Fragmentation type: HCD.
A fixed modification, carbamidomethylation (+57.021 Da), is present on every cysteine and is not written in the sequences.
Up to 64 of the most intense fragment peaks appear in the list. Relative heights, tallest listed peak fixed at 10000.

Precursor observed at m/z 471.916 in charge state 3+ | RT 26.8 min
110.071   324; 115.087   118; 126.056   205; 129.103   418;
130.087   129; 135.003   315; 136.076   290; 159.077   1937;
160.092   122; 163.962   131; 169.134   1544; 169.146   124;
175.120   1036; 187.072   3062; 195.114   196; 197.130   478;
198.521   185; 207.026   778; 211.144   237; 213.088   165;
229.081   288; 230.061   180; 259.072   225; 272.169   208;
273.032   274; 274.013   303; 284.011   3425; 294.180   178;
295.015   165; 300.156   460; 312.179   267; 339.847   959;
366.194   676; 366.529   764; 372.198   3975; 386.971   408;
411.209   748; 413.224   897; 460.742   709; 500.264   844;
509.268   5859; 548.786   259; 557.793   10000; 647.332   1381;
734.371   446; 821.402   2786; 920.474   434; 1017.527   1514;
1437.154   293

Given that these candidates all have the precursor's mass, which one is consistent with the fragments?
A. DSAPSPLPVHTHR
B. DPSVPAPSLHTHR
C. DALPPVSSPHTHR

C fits best.

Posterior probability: 99%
Fragment assignments:
imm. H	110.071
a2	159.077
int PV-CO	169.134
y1	175.120
b2	187.072
int PP	195.114
int PV	197.130
int LP	211.144
int PPV	294.180
b3	300.156
y2	312.179
y10 3+	372.198
y7 2+	411.209
y3	413.224
y8 2+	460.742
y9-H2O 2+	500.264
y9 2+	509.268
y10-H2O 2+	548.786
y10 2+	557.793
y6	734.371
y7	821.402
y8	920.474
y9	1017.527